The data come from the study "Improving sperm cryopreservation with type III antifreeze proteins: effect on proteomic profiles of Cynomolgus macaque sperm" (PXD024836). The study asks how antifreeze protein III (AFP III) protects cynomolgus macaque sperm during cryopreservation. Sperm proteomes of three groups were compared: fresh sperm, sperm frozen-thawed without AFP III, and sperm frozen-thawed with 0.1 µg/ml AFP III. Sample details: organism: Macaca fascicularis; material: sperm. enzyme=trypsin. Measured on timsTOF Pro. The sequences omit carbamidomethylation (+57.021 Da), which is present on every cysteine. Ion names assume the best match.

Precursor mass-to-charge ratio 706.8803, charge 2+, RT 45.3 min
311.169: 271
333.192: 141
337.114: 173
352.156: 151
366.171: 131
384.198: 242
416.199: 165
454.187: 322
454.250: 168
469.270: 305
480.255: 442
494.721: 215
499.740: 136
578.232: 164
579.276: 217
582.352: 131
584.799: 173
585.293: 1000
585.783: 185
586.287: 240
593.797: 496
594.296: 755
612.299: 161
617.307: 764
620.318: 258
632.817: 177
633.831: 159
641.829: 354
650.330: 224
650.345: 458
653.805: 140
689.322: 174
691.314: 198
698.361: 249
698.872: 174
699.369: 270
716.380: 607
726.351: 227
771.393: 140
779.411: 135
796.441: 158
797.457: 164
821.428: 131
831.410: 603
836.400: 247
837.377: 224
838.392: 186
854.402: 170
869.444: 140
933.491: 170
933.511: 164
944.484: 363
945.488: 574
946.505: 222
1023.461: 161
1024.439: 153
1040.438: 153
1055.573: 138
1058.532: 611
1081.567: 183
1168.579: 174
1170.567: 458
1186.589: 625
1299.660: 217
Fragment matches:
mz,ion
333.192,y2
480.255,y3
617.307,y4
716.380,y5
831.410,y6
416.199,y6 2+
944.484,y7
1058.532,y8
1186.589,y9
593.797,y9 2+
1299.660,y10
650.345,y10 2+
469.270,b4
582.352,b5
796.441,b7
933.511,b8
633.831,b10 2+
699.369,y5-NH3
1168.579,y9-H2O
584.799,y9-H2O 2+
585.293,y9-NH3 2+
641.829,y10-NH3 2+
779.411,b7-NH3
698.361,p-NH3 2+
352.156,int DVH
384.198,int VHF
Assignment: IIQNLDVHFWK (prob. 0.99)
Modifications: none
Molecular formula: C68H101N17O16
Calculated mass: 1411.7612 Da
Error: -10.7 ppm
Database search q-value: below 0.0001
Stretches of unproven order: none